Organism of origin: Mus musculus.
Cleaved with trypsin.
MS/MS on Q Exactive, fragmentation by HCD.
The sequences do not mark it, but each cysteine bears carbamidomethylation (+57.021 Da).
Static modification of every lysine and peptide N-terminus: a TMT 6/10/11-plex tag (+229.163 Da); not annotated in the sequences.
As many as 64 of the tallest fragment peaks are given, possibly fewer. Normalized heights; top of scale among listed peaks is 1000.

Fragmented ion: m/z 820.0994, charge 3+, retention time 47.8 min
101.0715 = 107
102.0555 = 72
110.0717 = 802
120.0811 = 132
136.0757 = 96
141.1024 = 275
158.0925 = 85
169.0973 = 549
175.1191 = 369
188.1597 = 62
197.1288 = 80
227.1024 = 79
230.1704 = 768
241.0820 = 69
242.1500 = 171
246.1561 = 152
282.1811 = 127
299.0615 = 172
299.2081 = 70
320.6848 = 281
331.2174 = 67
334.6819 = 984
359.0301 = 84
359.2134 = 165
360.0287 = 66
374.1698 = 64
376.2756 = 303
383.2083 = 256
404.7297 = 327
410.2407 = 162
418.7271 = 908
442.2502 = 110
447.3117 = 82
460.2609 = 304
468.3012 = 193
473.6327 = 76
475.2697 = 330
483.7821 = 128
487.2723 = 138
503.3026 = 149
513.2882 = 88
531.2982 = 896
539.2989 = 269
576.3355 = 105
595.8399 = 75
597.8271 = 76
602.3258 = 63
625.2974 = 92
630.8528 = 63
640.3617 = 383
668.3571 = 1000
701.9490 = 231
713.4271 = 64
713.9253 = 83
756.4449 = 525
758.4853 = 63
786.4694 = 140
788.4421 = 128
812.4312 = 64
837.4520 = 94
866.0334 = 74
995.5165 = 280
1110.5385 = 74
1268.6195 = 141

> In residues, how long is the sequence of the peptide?
The peptide is 21 residues long.

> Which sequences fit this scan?
ETAHPALQISAN(+0.98)GTVISFSER
Estimated confidence: confident, 98%

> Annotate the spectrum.
* 101.0715 = imm. Q
* 102.0555 = imm. E
* 110.0717 = imm. H
* 120.0811 = imm. F
* 141.1024 = PA-CO internal
* 158.0925 = y1-NH3
* 169.0973 = PA internal
* 175.1191 = y1
* 230.1704 = whole tag
* 242.1500 = LQ internal
* 282.1811 = PAL internal
* 331.2174 = a1
* 334.6819 = b4 2+
* 359.2134 = b1
* 374.1698 = y3-NH3
* 383.2083 = b5 2+
* 410.2407 = PALQ internal
* 418.7271 = b6 2+
* 442.2502 = b2-H2O
* 460.2609 = b2
* 475.2697 = b7 2+
* 503.3026 = a3
* 513.2882 = b3-H2O
* 531.2982 = b3
* 539.2989 = b8 2+
* 595.8399 = b9 2+
* 625.2974 = y5
* 640.3617 = a4
* 668.3571 = b4
* 837.4520 = y7
* 995.5165 = y9
* 1110.5385 = y10
* 1268.6195 = y12

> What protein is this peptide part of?
Cardiomyopathy-associated protein 5 (Cmya5, Q70KF4), residues 3575 to 3595.

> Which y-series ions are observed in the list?
y1, y5, y7, y9, y10 and y12.

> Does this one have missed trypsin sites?
Count: 0.